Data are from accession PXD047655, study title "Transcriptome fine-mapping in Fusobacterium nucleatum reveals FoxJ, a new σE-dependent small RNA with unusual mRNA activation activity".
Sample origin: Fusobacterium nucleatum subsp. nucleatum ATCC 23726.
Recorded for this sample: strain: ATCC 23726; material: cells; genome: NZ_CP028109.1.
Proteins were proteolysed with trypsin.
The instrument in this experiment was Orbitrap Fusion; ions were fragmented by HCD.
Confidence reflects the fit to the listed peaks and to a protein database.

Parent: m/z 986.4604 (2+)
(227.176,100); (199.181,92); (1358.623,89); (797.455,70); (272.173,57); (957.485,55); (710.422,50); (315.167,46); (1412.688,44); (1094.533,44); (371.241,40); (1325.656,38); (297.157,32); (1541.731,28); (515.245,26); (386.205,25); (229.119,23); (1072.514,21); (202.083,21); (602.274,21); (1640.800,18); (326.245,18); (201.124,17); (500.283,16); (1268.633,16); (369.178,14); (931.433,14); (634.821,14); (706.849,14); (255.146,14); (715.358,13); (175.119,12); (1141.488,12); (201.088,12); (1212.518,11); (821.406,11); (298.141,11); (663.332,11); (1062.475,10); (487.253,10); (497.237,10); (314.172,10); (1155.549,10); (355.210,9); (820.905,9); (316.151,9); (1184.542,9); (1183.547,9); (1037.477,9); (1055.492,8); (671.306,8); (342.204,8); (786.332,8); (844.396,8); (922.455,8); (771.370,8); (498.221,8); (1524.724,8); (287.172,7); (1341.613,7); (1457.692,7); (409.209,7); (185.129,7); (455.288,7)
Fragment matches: y12 = 1358.623; b3 = 315.167; b3-H2O = 297.157; b5 = 515.245; b4 = 386.205; b2 = 202.083; y5 = 602.274; y2-NH3 = 201.124; b4-NH3 = 369.178; y8 = 931.433; y6 = 715.358; b3-NH3 = 298.141; y9 = 1062.475; a5 = 487.253; b5-H2O = 497.237; LAE internal = 314.172; y3 = 355.210; y12-NH3^2 = 671.306; y7 = 844.396; b5-NH3 = 498.221; a3 = 287.172; b14 = 1457.692
Ranking:
1) NSLAEVPAQMSELSC[Carbamidomethyl]HAK - probable
Modifications: carbamidomethylation on C15
Monoisotopic mass: 1970.9190 Da
Bond coverage: 12 of 17
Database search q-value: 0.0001
Source protein: (R)-2-hydroxyglutaryl-CoA dehydratase activator (hgdC, D5RC21)
Position in protein: 72-89
Protein's organism: Fusobacterium nucleatum
Observed mass: 1970.906 Da